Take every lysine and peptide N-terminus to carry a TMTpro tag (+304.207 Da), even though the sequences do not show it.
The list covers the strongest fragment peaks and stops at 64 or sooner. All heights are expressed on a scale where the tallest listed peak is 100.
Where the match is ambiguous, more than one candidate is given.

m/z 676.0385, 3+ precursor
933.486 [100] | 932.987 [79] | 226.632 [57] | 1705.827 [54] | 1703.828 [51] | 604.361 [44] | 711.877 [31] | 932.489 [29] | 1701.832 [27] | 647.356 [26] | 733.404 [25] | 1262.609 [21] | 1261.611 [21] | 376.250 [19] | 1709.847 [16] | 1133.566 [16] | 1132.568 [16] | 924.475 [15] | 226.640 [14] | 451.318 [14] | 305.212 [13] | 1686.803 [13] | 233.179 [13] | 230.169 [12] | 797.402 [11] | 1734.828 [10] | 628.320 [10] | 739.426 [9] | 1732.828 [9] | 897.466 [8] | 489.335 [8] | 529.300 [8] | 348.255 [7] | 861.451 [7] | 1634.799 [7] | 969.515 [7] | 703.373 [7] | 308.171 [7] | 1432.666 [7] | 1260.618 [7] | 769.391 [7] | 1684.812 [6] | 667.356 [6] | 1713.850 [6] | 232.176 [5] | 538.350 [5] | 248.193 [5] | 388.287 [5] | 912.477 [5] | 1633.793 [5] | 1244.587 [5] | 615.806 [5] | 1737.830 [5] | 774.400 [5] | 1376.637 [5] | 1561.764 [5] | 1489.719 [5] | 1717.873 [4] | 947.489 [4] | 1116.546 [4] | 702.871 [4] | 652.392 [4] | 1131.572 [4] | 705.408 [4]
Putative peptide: ALDEPARTESNSK (99%)
Modifications: only the fixed ones | Formula: C73[13C]14H146N20[15N]4O30 | Calculated mass: 2025.0988 Da | Bonds covered: 9 of 12 | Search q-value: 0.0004 | Measured neutral mass: 2025.094 Da
What each peak is: y1 +K (451.318) | y2 +S (538.350) | y3 +N (652.392) | y4 +S (739.426) | y6 +TE (969.515) | y9 2+ +PAR (647.356) | y10 2+ +E (711.877) | y11 2+ +D (769.391) | b1 +A (376.250) | b2 +L (489.335) | b3 +D (604.361) | b4 +E (733.404) | b7 2+ +PAR (529.300) | y10-H2O 2+ (702.871) | a1 (348.255) | a4 (705.408) | intact tag (305.212) | y10-H2O 2+ M+1 (703.373)

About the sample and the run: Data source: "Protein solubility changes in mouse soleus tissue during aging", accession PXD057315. The sample material stems from Mus musculus. Sample conditions: run type: fraction series; material: soleus muscle; fraction: 54. Proteolysis was carried out with trypsin. The spectra come from Orbitrap Exploris 480, and fragmentation was by HCD.